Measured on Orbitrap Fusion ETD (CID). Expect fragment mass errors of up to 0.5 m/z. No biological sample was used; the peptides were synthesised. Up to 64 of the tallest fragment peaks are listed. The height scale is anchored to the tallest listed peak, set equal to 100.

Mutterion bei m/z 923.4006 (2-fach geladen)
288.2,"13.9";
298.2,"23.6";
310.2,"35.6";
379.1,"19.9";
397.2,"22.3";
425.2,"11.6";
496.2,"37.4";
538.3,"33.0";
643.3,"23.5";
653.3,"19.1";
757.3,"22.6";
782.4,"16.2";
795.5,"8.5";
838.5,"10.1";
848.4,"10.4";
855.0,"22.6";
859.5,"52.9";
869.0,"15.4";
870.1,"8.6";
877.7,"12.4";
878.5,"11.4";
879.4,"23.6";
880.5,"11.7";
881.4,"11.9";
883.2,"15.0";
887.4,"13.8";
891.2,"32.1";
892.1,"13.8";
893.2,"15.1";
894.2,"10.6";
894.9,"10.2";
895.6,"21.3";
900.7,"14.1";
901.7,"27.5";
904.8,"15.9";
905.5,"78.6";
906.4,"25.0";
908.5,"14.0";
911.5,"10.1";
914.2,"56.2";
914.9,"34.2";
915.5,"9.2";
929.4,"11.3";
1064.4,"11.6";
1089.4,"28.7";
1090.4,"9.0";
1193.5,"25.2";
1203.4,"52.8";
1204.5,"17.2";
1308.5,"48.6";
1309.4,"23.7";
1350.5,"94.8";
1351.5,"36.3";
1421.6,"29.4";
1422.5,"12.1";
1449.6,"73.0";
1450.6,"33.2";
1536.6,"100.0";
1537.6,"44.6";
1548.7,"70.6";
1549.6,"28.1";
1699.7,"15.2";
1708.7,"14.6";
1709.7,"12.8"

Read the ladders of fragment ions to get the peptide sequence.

The precursor at m/z 923.4006 with charge 2+ has a neutral mass of 1844.787 Da.

y series, read from the C-terminus, beginning at water plus a proton (19.018):
y2 310.2: +291.2 = maybe C(+57.02) + M, or K/Q + Y; order not shown
y3 425.2: +115.0 = D
y4 538.3: +113.1 = L/I
y5 653.3: +115.0 = D
y6 782.4: +129.1 = E
y7 929.4: +147.0 = F
y8 1089.4: +160.0 = C(+57.02)
y9 1203.4: +114.0 = N
y10 1350.5: +147.1 = F
y11 1449.6: +99.1 = V
y12 1548.7: +99.1 = V
y13 1708.7: +160.0 = C(+57.02)
The whole peptide (MH+) lies 137.1 above the last y ion, matching H

In the b series, reading runs from the N-terminus and begins at a proton (1.007):
b2 298.2: +297.2 = maybe C(+57.02) + H; order not shown
b3 397.2: +99.0 = V
b4 496.2: +99.0 = V
b5 643.3: +147.1 = F
b6 757.3: +114.0 = N
b8 1064.4: +307.1 = maybe C(+57.02) + F, or C(+57.02) + M(+15.99); order not shown
b9 1193.5: +129.1 = E
b10 1308.5: +115.0 = D
b11 1421.6: +113.1 = L/I
b12 1536.6: +115.0 = D
b13 1699.7: +163.1 = Y
From the last b ion to the whole peptide (MH+ - H2O): 128.1 = K/Q

HC(cam)VVFNC(cam)FEDLDYK is the matched peptide, and its calculated mass is 1844.786 Da. These steps cannot tell L from I or K from Q.

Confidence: 99%
Annotation:
310.2 y2
425.2 y3
538.3 y4
653.3 y5
782.4 y6
929.4 y7
1089.4 y8
1203.4 y9
1350.5 y10
1449.6 y11
1548.7 y12
1708.7 y13
855.0 y13^2
298.2 b2
397.2 b3
496.2 b4
643.3 b5
757.3 b6
1064.4 b8
1193.5 b9
1308.5 b10
1421.6 b11
1536.6 b12
1699.7 b13
379.1 b3-H2O
914.2 parent-H2O^2
1090.4 y8 M+1
1204.5 y9 M+1
1309.4 b10 M+1
1351.5 y10 M+1
1422.5 b11 M+1
1450.6 y11 M+1
1537.6 b12 M+1
1549.6 y12 M+1
1709.7 y13 M+1